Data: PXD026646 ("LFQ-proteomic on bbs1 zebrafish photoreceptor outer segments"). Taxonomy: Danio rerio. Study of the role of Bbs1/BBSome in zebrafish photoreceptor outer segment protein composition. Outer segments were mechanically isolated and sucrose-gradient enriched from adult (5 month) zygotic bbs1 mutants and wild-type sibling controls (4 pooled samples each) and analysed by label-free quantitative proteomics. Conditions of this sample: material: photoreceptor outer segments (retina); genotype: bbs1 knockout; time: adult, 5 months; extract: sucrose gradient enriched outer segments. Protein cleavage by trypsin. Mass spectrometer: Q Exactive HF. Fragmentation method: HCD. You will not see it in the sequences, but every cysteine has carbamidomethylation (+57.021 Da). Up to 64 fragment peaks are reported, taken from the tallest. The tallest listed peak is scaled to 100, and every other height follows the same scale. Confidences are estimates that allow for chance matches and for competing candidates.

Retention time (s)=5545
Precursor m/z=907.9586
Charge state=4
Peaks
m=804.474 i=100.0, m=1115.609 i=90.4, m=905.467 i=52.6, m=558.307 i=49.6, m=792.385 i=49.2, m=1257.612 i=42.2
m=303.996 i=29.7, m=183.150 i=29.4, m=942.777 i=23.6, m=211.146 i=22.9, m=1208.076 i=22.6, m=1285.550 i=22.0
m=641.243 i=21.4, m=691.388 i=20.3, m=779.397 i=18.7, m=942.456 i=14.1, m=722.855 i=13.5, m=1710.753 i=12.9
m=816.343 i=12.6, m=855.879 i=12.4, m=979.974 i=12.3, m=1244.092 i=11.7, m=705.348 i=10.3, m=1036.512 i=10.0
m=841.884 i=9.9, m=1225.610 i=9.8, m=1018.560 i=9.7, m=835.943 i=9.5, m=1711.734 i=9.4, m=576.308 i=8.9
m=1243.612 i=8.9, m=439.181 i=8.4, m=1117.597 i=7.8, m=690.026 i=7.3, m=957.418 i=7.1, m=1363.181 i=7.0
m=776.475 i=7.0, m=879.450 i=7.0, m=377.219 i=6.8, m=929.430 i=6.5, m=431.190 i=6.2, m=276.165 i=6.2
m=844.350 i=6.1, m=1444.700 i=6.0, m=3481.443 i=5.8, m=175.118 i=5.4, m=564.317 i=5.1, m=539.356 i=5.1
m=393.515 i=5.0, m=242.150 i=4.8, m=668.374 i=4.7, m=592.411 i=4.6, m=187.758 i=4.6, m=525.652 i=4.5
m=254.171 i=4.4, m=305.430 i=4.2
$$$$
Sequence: LLQHAQIPPEDSDIISNMAHM[Oxidation]GVPIISEQATTR
Assignment confidence: 0.60
Alternative assignments: LLQHAQIPPEDSDIISNM[Oxidation]AHMGVPIISEQATTR (0.40)
Protein's organism: Danio rerio; Neutral mass: 3627.805 Da
Peak labels (top candidate): 175.118 (y1); 183.150 (internal-IP-CO); 211.146 (internal-IP); 242.150 (internal-LQ); 276.165 (y2); 377.219 (y3); 439.181 (internal-PPED); 558.307 (y10(2+)); 564.317 (b10(2+)); 576.308 (y5); 641.243 (internal-PPEDSD); 691.388 (b6); 705.348 (y6); 722.855 (b13(2+)); 776.475 (a7); 779.397 (b14(2+)); 792.385 (y7); 804.474 (b7); 835.943 (b15(2+)); 879.450 (b16(2+)); 905.467 (y8); 942.456 (y26(3+)); 979.974 (y18(2+)); 1018.560 (y9); 1036.512 (y19(2+)); 1115.609 (y10); 1208.076 (b22(2+)); 1225.610 (b11-NH3); 1257.612 (b23(2+)); 1444.700 (b13)